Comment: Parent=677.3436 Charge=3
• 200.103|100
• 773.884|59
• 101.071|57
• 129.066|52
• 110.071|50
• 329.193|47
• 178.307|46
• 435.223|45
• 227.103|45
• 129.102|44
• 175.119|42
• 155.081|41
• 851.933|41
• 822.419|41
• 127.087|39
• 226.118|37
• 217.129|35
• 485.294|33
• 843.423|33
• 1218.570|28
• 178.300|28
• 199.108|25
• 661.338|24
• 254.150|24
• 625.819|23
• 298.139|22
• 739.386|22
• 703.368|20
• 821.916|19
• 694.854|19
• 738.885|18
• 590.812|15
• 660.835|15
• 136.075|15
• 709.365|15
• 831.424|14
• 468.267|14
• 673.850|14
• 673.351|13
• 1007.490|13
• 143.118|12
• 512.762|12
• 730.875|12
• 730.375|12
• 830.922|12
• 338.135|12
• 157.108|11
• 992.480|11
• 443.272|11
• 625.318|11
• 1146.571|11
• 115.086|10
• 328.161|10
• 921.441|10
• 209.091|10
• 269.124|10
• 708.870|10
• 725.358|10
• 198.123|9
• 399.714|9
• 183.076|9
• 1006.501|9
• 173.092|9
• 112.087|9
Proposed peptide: GAAQPEAPQPETRPDRPGR
Confidence: 0.99
Elemental formula: C84H136N30O29
Calculated mass: 2029.0089 Da
Explained intensity: 39%
Cleavages seen: 9 of 18
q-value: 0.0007
Source protein: Calponin-homology (CH) domain-containing protein (O3P69_019218, A0AAW0SWZ8)
Position in protein: 1988-2006
Residues whose order the peaks leave open: G1-A2, P5-E6, P8-Q9, P10-D15, P17-G18
Assigned peaks:
• 200.103|100 <b(3)>
• 773.884|59 <?>
• 101.071|57 <a(2)>
• 129.066|52 <b(2)>
• 110.071|50 <?>
• 329.193|47 <y(3)>
• 178.307|46 <?>
• 435.223|45 <?>
• 227.103|45 <?>
• 129.102|44 <?>
• 175.119|42 <y(1)>
• 155.081|41 <?>
• 851.933|41 <y(15) 2+>
• 822.419|41 <?>
• 127.087|39 <?>
• 226.118|37 <?>
• 217.129|35 <?>
• 485.294|33 <y(4)>
• 843.423|33 <y(15)-NH3 2+>
• 1218.570|28 <?>
• 178.300|28 <?>
• 199.108|25 <?>
• 661.338|24 <?>
• 254.150|24 <?>
• 625.819|23 <?>
• 298.139|22 <int(PEA)>
• 739.386|22 <y(13) 2+ iso1>
• 703.368|20 <y(12) 2+>
• 821.916|19 <?>
• 694.854|19 <y(12)-NH3 2+>
• 738.885|18 <y(13) 2+>
• 590.812|15 <y(10) 2+>
• 660.835|15 <?>
• 136.075|15 <?>
• 709.365|15 <int(PQPETR)>
• 831.424|14 <?>
• 468.267|14 <y(4)-NH3>
• 673.850|14 <?>
• 673.351|13 <?>
• 1007.490|13 <?>
• 143.118|12 <?>
• 512.762|12 <?>
• 730.875|12 <y(13)-NH3 2+ iso1>
• 730.375|12 <y(13)-NH3 2+>
• 830.922|12 <?>
• 338.135|12 <?>
• 157.108|11 <y(1)-H2O>
• 992.480|11 <?>
• 443.272|11 <?>
• 625.318|11 <?>
• 1146.571|11 <?>
• 115.086|10 <?>
• 328.161|10 <b(4)>
• 921.441|10 <?>
• 209.091|10 <?>
• 269.124|10 <?>
• 708.870|10 <?>
• 725.358|10 <?>
• 198.123|9 <?>
• 399.714|9 <?>
• 183.076|9 <?>
• 1006.501|9 <?>
• 173.092|9 <?>
• 112.087|9 <immonium R-NH3>

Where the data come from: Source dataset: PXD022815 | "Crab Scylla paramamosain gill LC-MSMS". In terms of species, the sample is from Scylla paramamosain. The protease used was trypsin. Acquisition: HCD on Orbitrap Fusion Lumos.